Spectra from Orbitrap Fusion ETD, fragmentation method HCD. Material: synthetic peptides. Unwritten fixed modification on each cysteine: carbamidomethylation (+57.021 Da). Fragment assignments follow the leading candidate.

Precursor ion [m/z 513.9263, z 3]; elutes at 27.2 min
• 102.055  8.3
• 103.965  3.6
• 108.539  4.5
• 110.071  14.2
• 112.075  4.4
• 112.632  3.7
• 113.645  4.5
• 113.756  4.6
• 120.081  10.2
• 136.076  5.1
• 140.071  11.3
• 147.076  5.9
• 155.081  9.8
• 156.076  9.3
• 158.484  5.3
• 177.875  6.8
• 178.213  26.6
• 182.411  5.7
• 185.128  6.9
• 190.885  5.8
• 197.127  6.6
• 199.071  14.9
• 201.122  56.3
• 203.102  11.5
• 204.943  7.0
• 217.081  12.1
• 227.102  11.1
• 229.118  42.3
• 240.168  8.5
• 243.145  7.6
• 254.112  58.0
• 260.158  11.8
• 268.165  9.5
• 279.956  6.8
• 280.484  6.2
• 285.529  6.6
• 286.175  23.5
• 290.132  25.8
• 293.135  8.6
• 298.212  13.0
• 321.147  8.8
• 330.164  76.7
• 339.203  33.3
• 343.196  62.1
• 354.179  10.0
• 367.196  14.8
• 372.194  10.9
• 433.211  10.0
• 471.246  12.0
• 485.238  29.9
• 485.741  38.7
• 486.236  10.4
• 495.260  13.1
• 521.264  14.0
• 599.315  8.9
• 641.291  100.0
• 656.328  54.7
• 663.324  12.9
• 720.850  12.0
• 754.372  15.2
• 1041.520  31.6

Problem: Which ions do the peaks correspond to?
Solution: 156.076 is y1 +H, 293.135 is y2 +H, 641.291 is y5 +PNH, 321.147 is y5^2, 754.372 is y6 +L, 1041.520 is y9 +SSL, 521.264 is y9^2, 599.315 is y11^2 +GV, 656.328 is y13^2 +GG, 720.850 is y14^2 +E, 229.118 is b2 +VE, 201.122 is a2, 102.055 is immonium E, 110.071 is immonium H

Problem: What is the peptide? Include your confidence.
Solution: VEGGGVSSLLPNHHH [near certain, 99%]

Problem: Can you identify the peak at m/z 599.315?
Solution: The m/z 599.315 peak is y11^2, meaning the last 11 residues (GVSSLLPNHHH), charge 2+.

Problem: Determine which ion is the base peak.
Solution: The peak at m/z 641.291 is assigned to y5, which represents the last 5 residues (PNHHH), charge 1+.